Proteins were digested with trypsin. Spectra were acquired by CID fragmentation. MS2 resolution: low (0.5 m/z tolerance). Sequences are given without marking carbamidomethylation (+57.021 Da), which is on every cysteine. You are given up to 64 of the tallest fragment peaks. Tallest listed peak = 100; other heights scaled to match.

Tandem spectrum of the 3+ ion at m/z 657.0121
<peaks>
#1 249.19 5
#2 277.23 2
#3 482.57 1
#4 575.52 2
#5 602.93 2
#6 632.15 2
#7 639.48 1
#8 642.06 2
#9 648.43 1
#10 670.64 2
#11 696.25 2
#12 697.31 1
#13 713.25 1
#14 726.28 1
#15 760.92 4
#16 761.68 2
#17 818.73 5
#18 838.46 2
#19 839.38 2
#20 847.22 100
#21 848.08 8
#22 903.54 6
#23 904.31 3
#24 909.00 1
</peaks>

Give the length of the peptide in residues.
It contains 17 residues.

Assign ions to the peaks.
  575.52 y10(2+)
  632.15 y11(2+)
  696.25 y12(2+)
  760.92 y13(2+)
  818.73 y14(2+)
  847.22 y15(2+)
  903.54 y16(2+)
  277.23 b2
  249.19 a2

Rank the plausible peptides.
YLGDEEISVSELK(+8.01)EAIR(+10.01)
Certainty: 99%

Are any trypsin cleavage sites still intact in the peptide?
None.

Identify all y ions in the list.
y10, y11, y12, y13, y14, y15 and y16.

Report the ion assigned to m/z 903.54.
The ion y16(2+) accounts for m/z 903.54: the last 16 residues (LGDEEISVSELKEAIR), charge 2+.